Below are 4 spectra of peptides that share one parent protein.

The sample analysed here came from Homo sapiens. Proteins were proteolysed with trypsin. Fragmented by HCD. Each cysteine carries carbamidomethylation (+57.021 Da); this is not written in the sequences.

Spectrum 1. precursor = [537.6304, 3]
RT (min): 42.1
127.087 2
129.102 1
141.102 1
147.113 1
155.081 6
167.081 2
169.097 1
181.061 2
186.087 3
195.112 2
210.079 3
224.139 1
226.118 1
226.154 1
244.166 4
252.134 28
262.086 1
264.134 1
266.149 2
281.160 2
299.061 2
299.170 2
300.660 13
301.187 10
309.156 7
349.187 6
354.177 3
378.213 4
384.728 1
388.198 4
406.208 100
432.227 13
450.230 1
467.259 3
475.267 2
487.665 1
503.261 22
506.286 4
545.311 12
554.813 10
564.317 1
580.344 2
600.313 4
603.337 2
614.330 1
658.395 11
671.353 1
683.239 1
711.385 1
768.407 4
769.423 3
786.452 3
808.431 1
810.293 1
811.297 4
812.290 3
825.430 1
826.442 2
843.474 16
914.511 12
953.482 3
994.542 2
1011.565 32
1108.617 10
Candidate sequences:
1) PGPPGPPPAGQLIMGPK (0.99)
Explained peaks:
147.11,y1 +K
244.17,y2 +P
301.19,y3 +G
432.23,y4 +M
545.31,y5 +I
658.40,y6 +L
786.45,y7 +Q
843.47,y8 +G
914.51,y9 +A
1011.57,y10 +P
506.29,y10++
1108.62,y11 +P
554.81,y11++
603.34,y12++ +P
155.08,b2 +PG
252.13,b3 +P
349.19,b4 +P
406.21,b5 +G
503.26,b6 +P
600.31,b7 +P
768.41,b9 +PA
825.43,b10 +G
953.48,b11 +Q
129.10,y1-H2O
226.15,y2-H2O
769.42,y7-NH3
826.44,y8-NH3
994.54,y10-NH3
388.20,b5-H2O
127.09,a2
224.14,a3
378.21,a5
475.27,a6
141.10,int(PA-CO)
169.10,int(PA)
186.09,int(GQ)
195.11,int(PP)
226.12,int(PAG)
266.15,int(PPA)
299.17,int(GQL)
309.16,int(GPPG)
354.18,int(PAGQ)
467.26,int(PAGQL)
564.32,int(PPAGQL)
580.34,int(PAGQLI)

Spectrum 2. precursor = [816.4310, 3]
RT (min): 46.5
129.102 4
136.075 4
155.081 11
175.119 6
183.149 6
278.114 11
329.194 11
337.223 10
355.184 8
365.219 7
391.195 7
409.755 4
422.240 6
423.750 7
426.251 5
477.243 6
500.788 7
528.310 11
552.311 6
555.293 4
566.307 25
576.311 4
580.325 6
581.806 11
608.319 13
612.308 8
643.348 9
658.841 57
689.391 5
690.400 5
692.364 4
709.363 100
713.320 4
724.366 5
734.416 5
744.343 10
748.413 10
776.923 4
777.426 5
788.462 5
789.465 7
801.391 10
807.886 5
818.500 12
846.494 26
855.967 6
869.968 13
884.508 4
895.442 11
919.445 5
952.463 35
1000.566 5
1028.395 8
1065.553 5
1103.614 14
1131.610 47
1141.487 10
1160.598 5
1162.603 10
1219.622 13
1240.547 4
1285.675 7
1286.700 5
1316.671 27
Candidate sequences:
1) KGRPGPPGVPGMPGPIGWPGPEGPR (0.99)
Explained peaks:
175.12,y1 +R
329.19,y3 +GP
555.29,y5 +PE
612.31,y6 +G
709.36,y7 +P
355.18,y7++
895.44,y8 +W
952.46,y9 +G
1065.55,y10 +I
1162.60,y11 +P
581.81,y11++
1219.62,y12 +G
1316.67,y13 +P
658.84,y13++
724.37,y14++ +M
801.39,y16++ +PG
690.40,b7
846.49,b9 +GV
423.75,b9++
1000.57,b11 +PG
500.79,b11++
1131.61,b12 +M
566.31,b12++
1285.68,b14 +PG
643.35,b14++
748.41,b16++ +PI
776.92,b17++ +G
869.97,b18++ +W
919.45,y19-NH3++
818.50,a9
1103.61,a12
155.08,int(PG)
365.22,int(PGPI)
422.24,int(PGPIG)
608.32,int(PGPIGW)
777.43,b17++ 13C

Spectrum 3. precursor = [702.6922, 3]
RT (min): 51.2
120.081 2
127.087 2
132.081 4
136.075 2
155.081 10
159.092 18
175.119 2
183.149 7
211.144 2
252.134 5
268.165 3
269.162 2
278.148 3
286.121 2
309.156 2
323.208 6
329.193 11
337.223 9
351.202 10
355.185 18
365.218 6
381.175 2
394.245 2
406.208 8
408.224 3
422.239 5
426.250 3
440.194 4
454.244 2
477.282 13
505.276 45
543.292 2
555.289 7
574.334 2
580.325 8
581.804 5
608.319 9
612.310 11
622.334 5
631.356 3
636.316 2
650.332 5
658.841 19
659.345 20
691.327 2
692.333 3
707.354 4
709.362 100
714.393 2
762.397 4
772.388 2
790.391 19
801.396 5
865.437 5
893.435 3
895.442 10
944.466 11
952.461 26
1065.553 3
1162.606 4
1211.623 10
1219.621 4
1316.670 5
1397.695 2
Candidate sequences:
1) PGPPGVPGMPGPIGWPGPEGPR (0.99)
Explained peaks:
175.12,y1 +R
329.19,y3 +GP
555.29,y5 +PE
278.15,y5++
612.31,y6 +G
709.36,y7 +P
355.19,y7++
895.44,y8 +W
952.46,y9 +G
1065.55,y10 +I
1162.61,y11 +P
581.80,y11++
1219.62,y12 +G
1316.67,y13 +P
658.84,y13++
801.40,y16++ +PGM
155.08,b2 +PG
252.13,b3 +P
406.21,b5 +PG
505.28,b6 +V
659.35,b8 +PG
790.39,b9 +M
944.47,b11 +PG
1211.62,b14 +PIG
1397.70,b15 +W
692.33,y7-NH3
650.33,y13-NH3++
772.39,b9-H2O
127.09,a2
477.28,a6
631.36,a8
762.40,a9
183.15,int(PI-CO)
211.14,int(PI)
268.17,int(GPI)
286.12,int(PGM)
309.16,int(GPPG)
351.20,int(PPGV)
365.22,int(PGPI)
381.18,int(PGPE)
408.22,int(PGVPG)
422.24,int(PGPIG)
440.19,int(PGMPG)
454.24,int(PIGW)
608.32,int(PGPIGW)
159.09,imm. W

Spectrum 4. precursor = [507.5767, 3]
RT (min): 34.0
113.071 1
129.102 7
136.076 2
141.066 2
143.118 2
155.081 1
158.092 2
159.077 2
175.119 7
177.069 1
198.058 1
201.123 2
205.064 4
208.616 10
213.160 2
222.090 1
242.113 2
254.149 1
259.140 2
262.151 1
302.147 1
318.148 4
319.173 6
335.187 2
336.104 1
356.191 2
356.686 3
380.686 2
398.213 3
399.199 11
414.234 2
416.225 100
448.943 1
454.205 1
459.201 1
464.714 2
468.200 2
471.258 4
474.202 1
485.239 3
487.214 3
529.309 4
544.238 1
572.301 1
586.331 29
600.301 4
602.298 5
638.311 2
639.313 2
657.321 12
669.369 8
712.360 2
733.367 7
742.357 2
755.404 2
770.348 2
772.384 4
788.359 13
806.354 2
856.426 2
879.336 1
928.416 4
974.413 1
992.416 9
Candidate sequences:
1) GEKGDLGMM[Oxidation]GLPGSR (0.99)
Explained peaks:
175.12,y1 +R
262.15,y2 +S
319.17,y3 +G
416.23,y4 +P
208.62,y4++
529.31,y5 +L
586.33,y6 +G
733.37,y7 +M[Oxidation]
487.21,b5
600.30,b6 +L
657.32,b7 +G
788.36,b8 +M
468.20,b9++ +M[Oxidation]
992.42,b10 +G
158.09,y1-NH3
302.15,y3-NH3
398.21,y4-H2O
399.20,y4-NH3
669.37,y7-CH4SO
639.31,b7-H2O
770.35,b8-H2O
459.20,b9-H2O++
928.42,b10-CH4SO
974.41,b10-H2O
159.08,a2
572.30,a6
155.08,int(PG)
177.07,int(M[Oxidation]G-CO)
205.06,int(M[Oxidation]G)
242.11,int(PGS)
318.15,int(M[Oxidation]GL)
336.10,int(GMM[Oxidation])
414.23,int(KGDL)

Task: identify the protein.
Acetylcholinesterase collagenic tail peptide (COLQ, Q9Y215).

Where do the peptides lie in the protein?
KGRPGPPGVPGMPGPIGWPGPEGPR (131-155), PGPPGVPGMPGPIGWPGPEGPR (134-155), GEKGDLGMMGLPGSR (156-170), PGPPGPPPAGQLIMGPK (263-279).

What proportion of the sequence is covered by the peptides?
57 of 455 residues (13%).